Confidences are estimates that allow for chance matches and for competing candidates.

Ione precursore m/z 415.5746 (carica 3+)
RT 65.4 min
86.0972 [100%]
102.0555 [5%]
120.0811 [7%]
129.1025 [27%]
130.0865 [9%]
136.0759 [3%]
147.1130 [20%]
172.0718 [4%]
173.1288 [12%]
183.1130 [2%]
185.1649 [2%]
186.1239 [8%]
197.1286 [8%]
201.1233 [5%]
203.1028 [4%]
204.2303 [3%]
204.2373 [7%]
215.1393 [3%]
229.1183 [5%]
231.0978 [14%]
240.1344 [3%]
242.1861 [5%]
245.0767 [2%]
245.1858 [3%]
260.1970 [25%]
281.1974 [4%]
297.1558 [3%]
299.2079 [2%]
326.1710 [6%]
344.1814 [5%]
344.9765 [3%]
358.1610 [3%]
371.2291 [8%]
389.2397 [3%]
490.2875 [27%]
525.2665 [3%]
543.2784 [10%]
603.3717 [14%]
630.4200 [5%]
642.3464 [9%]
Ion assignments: 86.0972 (Imm-L/I), 102.0555 (Imm-E), 129.1025 (y1-18), 130.0865 (y1-17), 147.1130 (y1), 186.1239 (b2), 197.1286 (int(IT-18)), 201.1233 (int(LD-28)), 203.1028 (int(TE-28)), 215.1393 (int(IT)), 229.1183 (int(LD)), 231.0978 (int(TE)), 242.1861 (y2-18), 245.0767 (int(DE)), 260.1970 (y2), 281.1974 (b3-18), 299.2079 (b3), 326.1710 (int(ITE-18)), 344.1814 (int(ITE)), 358.1610 (int(LDE)), 371.2291 (y3-18), 389.2397 (y3), 490.2875 (y4), 525.2665 (b5-18), 543.2784 (b5), 603.3717 (y5), 642.3464 (b6)
Proposed peptides: {"GKLDEVITELK": "confident, 99%"}
Modifications: none | Formula: C55H97N13O19 | Calculated monoisotopic mass: 1243.7024 Da | Precursor mass error: -0.3 ppm | Explained intensity: 85%

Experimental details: Digest: trypsin. Which instrument? Q Exactive.